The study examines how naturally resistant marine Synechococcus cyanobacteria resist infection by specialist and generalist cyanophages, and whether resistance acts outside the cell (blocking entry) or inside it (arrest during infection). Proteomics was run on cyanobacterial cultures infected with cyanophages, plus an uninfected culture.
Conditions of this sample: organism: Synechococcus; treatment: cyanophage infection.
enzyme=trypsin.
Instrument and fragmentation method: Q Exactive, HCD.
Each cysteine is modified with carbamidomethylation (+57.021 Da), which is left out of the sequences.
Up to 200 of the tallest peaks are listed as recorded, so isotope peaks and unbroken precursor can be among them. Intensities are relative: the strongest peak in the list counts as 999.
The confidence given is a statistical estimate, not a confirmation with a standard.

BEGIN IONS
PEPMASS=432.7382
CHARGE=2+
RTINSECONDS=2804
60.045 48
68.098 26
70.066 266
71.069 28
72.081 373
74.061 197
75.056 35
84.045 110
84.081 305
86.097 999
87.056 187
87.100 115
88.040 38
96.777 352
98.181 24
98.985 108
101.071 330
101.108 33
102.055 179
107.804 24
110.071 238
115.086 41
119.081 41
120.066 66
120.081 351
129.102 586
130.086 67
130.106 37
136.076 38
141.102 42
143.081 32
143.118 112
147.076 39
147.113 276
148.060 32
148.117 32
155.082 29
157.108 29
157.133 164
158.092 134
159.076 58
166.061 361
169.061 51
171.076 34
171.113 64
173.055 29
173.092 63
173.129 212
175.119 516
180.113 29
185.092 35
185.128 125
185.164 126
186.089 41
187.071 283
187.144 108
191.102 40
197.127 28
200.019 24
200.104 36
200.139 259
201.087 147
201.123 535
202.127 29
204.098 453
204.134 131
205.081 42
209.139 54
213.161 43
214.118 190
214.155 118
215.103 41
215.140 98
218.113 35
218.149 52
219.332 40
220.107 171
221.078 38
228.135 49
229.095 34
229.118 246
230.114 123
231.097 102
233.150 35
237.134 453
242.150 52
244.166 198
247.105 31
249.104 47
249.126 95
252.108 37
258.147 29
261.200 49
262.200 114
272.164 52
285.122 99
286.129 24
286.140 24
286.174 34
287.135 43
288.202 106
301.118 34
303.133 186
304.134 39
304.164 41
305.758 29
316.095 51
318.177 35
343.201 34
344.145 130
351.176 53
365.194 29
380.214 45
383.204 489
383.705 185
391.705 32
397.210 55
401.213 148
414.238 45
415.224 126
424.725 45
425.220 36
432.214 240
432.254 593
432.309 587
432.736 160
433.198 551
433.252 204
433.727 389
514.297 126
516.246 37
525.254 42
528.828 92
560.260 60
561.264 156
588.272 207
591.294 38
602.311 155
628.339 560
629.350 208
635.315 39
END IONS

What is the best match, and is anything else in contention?
VHNIPER
Estimated probability: 0.99
Other possibilities: n/a

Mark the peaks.
ion	m/z
Imm-P	70.066
Imm-P M+1	71.069
Imm-V	72.081
Imm-E-H2O	84.045
Imm-L/I	86.097
Imm-N	87.056
Imm-L/I M+1	87.100
Imm-E	102.055
Imm-H	110.071
y1-H2O	157.108
y1-NH3	158.092
y1	175.119
a2	209.139
b2	237.134
y2-NH3	287.135
y2	304.164
b3	351.176
int(HNI)	365.194
y6^2+	383.204
y6^2+ M+1	383.705
y3	401.213
precursor^2+	432.736
y4	514.297
y5	628.339